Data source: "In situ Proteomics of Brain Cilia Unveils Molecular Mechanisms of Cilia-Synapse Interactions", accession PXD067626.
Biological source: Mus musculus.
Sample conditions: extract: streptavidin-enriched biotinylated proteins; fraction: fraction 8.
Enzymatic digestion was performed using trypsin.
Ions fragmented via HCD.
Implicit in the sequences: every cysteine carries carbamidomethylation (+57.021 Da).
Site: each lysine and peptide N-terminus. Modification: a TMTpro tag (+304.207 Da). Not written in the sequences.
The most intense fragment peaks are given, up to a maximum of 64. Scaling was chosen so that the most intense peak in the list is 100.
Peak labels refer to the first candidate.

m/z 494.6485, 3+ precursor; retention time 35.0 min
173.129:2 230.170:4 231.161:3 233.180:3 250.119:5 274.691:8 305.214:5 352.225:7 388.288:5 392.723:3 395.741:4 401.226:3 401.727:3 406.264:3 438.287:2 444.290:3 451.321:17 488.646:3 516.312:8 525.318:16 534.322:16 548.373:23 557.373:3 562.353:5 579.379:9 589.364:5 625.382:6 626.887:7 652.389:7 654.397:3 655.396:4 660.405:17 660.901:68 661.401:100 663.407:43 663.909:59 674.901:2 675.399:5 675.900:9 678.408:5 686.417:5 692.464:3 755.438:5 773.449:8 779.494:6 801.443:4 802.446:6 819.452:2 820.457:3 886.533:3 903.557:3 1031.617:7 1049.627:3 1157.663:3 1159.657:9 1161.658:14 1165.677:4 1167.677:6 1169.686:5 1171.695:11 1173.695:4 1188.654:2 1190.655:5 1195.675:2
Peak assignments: 231.161 b1++, 305.214 whole tag, 352.225 b3++, 395.741 b4++, 451.321 y1, 488.646 precursor-H2O+++, 516.312 b6++, 557.373 b2-NH3, 562.353 y2-NH3, 579.379 y2, 686.417 b3-NH3, 692.464 y3, 773.449 b4-NH3, 779.494 y4, 886.533 b5-NH3, 903.557 b5, 1031.617 b6
Sequence: RLESIQK
Confidence in the match: 80%
Competing matches: RIESLQK (confidence 10%)
I/L variants: identical fragment masses.